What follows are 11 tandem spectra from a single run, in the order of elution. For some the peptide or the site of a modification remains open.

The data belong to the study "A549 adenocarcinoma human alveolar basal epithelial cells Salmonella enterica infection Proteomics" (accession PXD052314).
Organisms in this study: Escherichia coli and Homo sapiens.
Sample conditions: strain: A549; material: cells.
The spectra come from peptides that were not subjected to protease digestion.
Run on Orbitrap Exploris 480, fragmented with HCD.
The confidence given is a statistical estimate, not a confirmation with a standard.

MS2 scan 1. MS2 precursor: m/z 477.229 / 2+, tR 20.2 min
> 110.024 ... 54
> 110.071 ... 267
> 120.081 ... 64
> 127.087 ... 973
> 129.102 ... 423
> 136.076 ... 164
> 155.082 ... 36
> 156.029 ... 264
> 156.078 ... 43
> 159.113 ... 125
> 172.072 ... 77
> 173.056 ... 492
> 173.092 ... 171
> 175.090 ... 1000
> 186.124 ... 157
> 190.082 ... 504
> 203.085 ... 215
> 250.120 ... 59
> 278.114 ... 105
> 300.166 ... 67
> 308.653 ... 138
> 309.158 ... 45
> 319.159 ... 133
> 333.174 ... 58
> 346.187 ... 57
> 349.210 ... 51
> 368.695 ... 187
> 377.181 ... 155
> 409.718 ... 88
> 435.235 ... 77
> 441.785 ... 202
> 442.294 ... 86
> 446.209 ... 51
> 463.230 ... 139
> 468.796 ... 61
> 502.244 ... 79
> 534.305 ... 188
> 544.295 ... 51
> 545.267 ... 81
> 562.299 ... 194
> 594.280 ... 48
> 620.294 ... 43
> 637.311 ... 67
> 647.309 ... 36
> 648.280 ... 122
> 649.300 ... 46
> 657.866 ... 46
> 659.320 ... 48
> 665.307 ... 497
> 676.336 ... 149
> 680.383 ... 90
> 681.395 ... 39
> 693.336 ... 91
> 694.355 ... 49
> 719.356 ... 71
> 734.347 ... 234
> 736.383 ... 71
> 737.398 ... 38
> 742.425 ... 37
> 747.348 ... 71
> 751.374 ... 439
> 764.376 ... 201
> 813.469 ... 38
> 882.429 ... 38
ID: none found

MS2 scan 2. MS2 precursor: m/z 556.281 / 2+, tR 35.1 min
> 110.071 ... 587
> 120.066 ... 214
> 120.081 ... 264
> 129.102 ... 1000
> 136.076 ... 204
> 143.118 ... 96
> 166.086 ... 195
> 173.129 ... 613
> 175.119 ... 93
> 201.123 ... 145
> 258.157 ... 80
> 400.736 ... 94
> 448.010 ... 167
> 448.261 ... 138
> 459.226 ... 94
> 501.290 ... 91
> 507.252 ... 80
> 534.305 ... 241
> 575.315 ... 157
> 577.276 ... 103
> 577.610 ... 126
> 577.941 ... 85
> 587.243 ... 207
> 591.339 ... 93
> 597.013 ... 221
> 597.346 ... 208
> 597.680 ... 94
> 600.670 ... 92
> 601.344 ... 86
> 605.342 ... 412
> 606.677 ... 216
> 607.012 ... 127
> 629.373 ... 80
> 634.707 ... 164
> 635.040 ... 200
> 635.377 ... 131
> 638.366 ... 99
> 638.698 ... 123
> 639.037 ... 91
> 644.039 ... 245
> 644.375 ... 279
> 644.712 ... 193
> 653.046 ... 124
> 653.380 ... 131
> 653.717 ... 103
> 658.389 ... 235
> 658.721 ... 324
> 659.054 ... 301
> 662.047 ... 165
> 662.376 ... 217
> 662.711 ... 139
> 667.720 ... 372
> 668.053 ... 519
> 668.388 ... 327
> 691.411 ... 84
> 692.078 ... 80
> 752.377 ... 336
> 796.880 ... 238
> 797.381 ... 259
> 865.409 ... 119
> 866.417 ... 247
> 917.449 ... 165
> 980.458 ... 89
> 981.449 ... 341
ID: TRLYAM[+15.9949]NNI
ID confidence: 0.90
Mods: oxidation on M6
Order not shown by the fragments: T1-R2, L3-Y4
Assignments: b2 = 258.157; b4 = 534.305; b5 = 605.342; b6 = 752.377; b7 = 866.417; b8 = 980.458; imm(Y) = 136.076

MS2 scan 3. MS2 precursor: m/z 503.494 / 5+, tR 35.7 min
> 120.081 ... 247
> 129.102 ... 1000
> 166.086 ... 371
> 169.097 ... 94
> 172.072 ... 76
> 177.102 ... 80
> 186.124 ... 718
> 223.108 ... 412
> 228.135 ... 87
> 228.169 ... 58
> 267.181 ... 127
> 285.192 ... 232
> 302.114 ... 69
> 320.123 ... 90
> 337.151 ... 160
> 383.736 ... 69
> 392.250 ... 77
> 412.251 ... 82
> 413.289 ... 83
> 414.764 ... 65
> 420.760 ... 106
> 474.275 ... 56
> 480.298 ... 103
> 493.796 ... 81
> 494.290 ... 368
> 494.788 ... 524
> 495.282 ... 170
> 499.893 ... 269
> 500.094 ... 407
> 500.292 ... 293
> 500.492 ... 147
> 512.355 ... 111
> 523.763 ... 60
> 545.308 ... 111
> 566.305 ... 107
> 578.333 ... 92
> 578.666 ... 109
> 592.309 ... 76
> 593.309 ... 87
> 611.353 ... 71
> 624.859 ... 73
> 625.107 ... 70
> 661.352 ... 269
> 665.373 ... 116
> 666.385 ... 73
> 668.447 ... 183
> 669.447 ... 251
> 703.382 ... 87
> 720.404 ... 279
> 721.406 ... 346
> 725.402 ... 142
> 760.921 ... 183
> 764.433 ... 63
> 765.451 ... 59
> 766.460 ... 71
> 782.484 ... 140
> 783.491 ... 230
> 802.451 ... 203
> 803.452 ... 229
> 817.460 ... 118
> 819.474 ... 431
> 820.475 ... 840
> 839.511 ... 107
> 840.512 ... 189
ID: none found
Several fragments fit a peptide of similar m/z: GKVKVGVNGF, 2+, precursor 502.80. Ions: y1 = 166.086; b2 = 186.124; y2 = 223.108; b3 = 285.192; y3 = 337.151; b4 = 413.289; b5 = 512.355; y6 = 592.309; b7 = 668.447; y7 = 720.404; b8 = 782.484; y8 = 819.474; b9 = 839.511

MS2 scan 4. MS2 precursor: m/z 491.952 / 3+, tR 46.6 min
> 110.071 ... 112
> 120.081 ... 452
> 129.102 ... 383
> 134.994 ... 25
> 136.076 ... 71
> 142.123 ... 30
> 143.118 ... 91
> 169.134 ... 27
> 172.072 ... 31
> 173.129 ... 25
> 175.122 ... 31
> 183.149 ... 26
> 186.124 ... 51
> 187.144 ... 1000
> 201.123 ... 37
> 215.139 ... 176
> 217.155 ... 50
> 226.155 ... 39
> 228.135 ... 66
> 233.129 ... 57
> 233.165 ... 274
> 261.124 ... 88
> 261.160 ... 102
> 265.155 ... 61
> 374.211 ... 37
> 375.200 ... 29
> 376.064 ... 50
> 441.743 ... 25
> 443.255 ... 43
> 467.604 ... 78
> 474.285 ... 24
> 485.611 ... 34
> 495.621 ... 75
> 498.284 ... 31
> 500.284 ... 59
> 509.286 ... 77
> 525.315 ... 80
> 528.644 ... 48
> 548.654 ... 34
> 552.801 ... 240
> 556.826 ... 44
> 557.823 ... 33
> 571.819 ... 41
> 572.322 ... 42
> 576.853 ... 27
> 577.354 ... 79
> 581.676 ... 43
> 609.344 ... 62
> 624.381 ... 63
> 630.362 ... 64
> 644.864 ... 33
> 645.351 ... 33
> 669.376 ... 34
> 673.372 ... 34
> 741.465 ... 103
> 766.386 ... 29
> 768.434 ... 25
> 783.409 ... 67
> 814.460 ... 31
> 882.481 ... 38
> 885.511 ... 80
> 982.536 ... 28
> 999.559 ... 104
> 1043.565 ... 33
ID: TLFLNGSPKNGKVV
ID confidence: 0.98
Mods: none
Order not shown by the fragments: T1-L2, G6-S7, P8-G11
Assignments: y2 = 217.155; y3²⁺ = 173.129; y7 = 741.465; y9 = 885.511; y10 = 999.559; y10²⁺ = 500.284; y11²⁺ = 556.826; y12²⁺ = 630.362; b2 = 215.139; y10-NH3 = 982.536; a2 = 187.144; internal-NG = 172.072; internal-GK = 186.124; internal-PK = 226.155; internal-LN = 228.135; internal-LF-CO = 233.165; internal-LF = 261.160; internal-PKNGK = 525.315; internal-PKNGKV = 624.381; imm(F) = 120.081

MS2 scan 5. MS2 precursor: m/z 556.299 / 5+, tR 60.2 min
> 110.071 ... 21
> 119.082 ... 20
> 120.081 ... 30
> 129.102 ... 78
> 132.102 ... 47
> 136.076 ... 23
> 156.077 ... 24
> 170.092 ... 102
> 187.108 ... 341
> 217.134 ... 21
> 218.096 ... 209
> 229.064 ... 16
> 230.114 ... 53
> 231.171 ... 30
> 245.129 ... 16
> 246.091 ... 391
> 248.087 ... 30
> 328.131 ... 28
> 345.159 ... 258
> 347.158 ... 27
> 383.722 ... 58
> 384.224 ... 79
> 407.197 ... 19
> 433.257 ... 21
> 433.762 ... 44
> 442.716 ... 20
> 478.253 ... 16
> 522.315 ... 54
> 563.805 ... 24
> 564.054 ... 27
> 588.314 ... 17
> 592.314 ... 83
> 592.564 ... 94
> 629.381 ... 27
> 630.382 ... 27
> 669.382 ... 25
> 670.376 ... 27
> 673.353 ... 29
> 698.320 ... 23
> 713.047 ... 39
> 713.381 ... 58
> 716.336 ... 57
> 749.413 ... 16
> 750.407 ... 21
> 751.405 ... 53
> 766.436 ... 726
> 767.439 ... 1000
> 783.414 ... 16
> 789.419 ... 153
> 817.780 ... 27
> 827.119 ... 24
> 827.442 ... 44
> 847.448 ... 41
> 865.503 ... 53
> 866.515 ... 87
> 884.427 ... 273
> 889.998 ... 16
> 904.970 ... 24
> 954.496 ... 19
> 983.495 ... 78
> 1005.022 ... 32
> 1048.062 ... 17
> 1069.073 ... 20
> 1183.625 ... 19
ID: unassigned
Several fragments fit a peptide of similar m/z: NMVPFPRLH, 2+, precursor 555.80. Ions: y1 = 156.077; b2 = 246.091; b3 = 345.159; y4 = 522.315; y5 = 669.382; y6 = 766.436; y7 = 865.503

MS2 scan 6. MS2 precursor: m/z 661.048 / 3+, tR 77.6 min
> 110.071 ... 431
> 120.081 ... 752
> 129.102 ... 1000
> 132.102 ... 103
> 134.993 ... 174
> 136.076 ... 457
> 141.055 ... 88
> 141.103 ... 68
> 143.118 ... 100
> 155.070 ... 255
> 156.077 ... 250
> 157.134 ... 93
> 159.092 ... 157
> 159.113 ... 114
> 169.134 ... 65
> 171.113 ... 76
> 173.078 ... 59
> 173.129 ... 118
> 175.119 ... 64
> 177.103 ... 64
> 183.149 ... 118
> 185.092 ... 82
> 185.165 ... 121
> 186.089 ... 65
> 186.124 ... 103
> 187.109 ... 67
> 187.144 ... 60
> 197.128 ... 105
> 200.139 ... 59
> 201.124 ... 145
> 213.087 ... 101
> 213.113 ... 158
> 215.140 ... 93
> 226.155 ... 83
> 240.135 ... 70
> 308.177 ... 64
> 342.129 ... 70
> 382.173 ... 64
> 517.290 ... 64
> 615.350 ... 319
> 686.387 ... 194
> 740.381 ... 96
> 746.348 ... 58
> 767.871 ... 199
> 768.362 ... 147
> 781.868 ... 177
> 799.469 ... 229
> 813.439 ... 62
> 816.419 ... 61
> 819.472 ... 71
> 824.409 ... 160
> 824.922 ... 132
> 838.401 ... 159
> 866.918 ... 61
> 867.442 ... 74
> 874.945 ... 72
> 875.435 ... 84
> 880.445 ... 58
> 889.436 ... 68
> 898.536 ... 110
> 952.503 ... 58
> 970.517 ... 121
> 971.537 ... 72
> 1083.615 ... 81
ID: ELDLKATQALVLAPTREL
ID confidence: 0.90
Mods: none
Order not shown by the fragments: E1-A9, P14-E17
Assignments: y1 = 132.102; y5 = 615.350; y5²⁺ = 308.177; y6 = 686.387; y7 = 799.469; y8 = 898.536; b9 = 970.517; b10 = 1083.615; b9-H2O = 952.503; a2 = 215.140

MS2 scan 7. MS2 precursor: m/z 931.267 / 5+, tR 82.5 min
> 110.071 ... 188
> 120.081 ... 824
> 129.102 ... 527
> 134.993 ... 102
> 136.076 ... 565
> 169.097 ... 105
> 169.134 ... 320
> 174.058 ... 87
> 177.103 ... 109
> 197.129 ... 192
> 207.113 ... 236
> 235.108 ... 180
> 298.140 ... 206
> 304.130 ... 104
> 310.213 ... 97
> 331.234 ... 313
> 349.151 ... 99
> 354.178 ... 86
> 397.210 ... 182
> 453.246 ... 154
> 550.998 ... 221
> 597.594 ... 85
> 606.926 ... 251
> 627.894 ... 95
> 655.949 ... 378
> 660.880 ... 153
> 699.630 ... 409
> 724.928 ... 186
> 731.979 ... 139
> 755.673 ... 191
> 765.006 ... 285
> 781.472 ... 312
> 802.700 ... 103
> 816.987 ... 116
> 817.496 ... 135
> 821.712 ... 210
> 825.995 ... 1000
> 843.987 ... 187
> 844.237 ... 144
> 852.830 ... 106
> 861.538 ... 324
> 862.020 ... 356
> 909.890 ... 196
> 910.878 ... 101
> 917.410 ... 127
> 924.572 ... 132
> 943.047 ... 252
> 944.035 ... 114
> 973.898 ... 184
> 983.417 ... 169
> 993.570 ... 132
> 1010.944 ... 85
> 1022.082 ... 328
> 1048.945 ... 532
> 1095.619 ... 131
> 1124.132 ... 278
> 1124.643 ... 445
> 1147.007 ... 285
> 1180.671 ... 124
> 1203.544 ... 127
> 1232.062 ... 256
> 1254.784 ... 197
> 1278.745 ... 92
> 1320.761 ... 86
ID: unknown

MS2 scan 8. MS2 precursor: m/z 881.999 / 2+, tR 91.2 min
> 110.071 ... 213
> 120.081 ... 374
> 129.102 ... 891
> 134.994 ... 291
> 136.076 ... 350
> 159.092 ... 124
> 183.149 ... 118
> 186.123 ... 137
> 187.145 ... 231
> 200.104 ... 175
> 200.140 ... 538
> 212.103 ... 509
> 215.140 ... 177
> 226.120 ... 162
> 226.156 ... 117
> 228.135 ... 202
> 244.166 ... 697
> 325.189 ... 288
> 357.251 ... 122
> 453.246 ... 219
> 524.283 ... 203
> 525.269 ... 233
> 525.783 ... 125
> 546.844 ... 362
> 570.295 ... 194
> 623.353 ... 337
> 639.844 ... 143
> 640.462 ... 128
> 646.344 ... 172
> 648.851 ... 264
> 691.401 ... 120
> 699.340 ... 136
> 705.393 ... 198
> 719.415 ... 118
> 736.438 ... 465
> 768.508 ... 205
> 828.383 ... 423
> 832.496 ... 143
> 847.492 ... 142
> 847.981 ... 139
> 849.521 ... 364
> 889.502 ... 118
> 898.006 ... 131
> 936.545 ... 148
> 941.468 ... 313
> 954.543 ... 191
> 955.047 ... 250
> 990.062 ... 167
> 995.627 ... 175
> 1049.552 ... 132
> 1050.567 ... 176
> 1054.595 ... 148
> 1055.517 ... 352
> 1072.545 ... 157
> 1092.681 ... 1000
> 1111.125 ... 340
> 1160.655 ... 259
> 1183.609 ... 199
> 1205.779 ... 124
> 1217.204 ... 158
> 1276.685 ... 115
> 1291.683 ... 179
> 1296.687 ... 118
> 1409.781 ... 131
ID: NLPAVRWVGGPEIELI
ID confidence: 0.25
Assignments: b2 = 228.135; b3 = 325.189; b8 = 936.545; b12 = 1276.685; a2 = 200.140; imm(W) = 159.092

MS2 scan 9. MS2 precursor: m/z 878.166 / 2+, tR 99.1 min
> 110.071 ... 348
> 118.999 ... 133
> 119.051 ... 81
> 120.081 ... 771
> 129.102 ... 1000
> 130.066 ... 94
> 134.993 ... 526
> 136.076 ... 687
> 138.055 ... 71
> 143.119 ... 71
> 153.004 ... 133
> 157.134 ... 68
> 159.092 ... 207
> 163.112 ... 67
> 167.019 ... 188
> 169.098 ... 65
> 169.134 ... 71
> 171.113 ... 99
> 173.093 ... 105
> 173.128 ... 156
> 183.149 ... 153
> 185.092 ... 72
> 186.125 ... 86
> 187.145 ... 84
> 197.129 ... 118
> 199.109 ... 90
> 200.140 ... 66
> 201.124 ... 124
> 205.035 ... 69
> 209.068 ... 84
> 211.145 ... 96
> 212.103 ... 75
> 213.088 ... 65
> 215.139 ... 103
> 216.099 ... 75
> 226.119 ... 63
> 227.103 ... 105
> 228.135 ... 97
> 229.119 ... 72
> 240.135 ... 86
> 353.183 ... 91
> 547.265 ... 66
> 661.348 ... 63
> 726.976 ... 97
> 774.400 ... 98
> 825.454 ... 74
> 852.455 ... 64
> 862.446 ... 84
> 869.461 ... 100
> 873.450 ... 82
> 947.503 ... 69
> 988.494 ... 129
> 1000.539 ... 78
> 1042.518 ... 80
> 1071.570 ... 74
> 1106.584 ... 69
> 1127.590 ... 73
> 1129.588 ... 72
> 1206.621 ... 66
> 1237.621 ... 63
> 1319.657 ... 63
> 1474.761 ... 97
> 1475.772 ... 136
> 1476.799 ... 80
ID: none found

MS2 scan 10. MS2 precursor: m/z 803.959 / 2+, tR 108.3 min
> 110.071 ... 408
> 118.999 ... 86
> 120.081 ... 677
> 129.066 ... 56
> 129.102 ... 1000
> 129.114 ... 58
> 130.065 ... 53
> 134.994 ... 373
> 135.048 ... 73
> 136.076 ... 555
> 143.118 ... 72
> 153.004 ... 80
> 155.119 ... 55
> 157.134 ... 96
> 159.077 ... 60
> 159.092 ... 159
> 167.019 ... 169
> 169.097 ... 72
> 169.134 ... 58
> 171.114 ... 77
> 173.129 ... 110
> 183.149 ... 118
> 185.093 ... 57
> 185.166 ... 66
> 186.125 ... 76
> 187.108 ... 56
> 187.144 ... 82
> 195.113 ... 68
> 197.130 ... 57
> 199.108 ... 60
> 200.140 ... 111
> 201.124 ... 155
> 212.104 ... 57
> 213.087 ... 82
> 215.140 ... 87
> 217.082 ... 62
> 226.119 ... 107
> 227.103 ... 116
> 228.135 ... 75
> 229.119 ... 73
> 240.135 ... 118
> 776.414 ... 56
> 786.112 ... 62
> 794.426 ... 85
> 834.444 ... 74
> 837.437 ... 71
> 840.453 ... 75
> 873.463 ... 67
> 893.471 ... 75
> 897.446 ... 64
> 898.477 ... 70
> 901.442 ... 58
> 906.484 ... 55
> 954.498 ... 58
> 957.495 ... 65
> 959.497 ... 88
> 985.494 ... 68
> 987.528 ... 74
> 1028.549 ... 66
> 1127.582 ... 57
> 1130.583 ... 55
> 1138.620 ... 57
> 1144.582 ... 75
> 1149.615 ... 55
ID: no peptide assigned

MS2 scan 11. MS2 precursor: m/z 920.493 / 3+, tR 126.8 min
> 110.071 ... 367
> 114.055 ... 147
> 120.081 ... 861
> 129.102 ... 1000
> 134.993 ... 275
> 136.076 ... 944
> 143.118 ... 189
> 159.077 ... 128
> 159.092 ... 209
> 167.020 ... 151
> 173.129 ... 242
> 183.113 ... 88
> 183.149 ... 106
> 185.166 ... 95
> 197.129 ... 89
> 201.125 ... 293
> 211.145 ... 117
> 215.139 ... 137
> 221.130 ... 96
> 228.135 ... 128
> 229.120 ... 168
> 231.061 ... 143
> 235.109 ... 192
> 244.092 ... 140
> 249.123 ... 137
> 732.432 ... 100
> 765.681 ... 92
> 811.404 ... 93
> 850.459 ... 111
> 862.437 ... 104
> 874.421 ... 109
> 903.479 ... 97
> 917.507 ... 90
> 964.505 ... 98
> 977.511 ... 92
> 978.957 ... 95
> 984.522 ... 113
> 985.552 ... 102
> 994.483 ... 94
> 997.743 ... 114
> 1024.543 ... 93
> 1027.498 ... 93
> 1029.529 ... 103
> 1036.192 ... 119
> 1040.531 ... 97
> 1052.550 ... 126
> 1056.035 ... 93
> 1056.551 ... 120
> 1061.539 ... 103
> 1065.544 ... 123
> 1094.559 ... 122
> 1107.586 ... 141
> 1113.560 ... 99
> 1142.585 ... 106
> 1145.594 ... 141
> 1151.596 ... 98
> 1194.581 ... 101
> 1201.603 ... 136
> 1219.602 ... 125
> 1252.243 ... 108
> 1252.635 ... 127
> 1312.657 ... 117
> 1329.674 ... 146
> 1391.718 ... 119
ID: no confident match